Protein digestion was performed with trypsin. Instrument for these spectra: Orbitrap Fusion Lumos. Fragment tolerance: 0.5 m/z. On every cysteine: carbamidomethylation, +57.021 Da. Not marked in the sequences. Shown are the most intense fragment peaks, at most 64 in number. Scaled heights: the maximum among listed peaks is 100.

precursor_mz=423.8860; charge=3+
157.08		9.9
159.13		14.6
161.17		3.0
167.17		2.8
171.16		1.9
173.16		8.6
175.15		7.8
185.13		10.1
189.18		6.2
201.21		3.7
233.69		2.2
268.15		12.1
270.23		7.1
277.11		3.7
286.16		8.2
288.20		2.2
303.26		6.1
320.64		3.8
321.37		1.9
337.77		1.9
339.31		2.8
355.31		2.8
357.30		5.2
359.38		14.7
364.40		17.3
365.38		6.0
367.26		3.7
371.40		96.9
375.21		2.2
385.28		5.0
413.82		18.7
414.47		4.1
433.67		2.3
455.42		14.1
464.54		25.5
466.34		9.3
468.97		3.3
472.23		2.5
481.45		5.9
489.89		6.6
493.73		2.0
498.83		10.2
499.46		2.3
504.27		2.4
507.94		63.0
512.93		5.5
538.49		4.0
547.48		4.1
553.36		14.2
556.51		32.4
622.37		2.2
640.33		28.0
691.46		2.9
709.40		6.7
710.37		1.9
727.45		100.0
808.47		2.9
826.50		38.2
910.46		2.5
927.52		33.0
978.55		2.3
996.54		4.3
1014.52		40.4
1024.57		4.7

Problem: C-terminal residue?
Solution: Arginine, symbol R.

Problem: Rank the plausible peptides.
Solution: SAPSTVSSSYKR, 99%

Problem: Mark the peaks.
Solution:
| m/z | ion |
|---|---|
| 727.45 | y6 |
| 371.40 | y10³⁺ |
| 507.94 | y9²⁺ |
| 1014.52 | y9 |
| 826.50 | y7 |
| 927.52 | y8 |
| 556.51 | y10²⁺ |
| 640.33 | y5 |
| 464.54 | y8²⁺ |
| 413.82 | y7²⁺ |
| 364.40 | y6²⁺ |
| 359.38 | b8²⁺ |
| 159.13 | b2 |
| 553.36 | y4 |
| 455.42 | y8-H2O²⁺ |
| 498.83 | y9-H2O²⁺ |
| 157.08 | y1-H2O |
| 466.34 | y3 |
| 286.16 | y2-NH3 |
| 175.15 | y1 |
| 709.40 | y6-H2O |
| 303.26 | y2 |
| 996.54 | y9-H2O |
| 808.47 | y7-H2O |
| 622.37 | y5-H2O |
| 233.69 | y3²⁺ |
| 710.37 | y6-H2O 13C |

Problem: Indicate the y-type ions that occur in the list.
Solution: y1, y2, y3, y4, y5, y6, y7, y8, y9 and y10.